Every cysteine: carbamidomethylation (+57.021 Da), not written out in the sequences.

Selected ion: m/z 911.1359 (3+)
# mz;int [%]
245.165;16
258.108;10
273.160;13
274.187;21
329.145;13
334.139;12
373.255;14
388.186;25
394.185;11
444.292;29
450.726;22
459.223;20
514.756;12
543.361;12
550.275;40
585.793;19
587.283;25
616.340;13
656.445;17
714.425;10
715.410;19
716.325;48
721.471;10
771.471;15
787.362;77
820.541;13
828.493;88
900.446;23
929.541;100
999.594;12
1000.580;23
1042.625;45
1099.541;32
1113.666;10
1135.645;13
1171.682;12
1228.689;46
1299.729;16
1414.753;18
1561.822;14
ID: (+26.02)-VFDAQEALQAAFDAGELTGDLVAVVR (fairly confident, 85%); else something else (doubtful, 15%)
Precursor error: -0.2 ppm
From protein: Phosphogluconate dehydratase (edd1, Q0KCF2)
Residues: 454-479
Species: Cupriavidus necator
Stretches of unproven order: V1-F2, Q9-A10, G15-E16, V25-R26
Ion assignments:
929.541 → y9
828.493 → y8
787.362 → b7
716.325 → b6
1228.689 → y12
1042.625 → y10
1099.541 → b10
444.292 → y4
587.283 → b5
388.186 → b3
900.446 → b8
274.187 → y2
459.223 → b4
1414.753 → y14
656.445 → y6
1299.729 → y13
245.165 → a2
771.471 → y7
1561.822 → y15
373.255 → y3
329.145 → int(AQE)
273.160 → b2
334.139 → int(FDA)
543.361 → y5
258.108 → int(QE)

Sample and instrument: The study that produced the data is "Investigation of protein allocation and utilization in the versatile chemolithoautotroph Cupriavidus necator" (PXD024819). The sample analysed here came from Cupriavidus necator H16. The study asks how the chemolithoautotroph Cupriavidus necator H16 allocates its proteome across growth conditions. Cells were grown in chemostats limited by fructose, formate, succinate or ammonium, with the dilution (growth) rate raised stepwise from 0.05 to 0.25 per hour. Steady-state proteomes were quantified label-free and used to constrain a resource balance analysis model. Conditions of this sample: strain: H16 (DSM 428); genome: GCA_000009285.2; material: whole cells; setting: chemostat steady state; medium: minimal medium, ammonium limitation (fructose carbon source); dilution rate: 0.20 per hour. Proteolytic enzyme: trypsin. The instrument in this experiment was Q Exactive HF; ions were fragmented by HCD.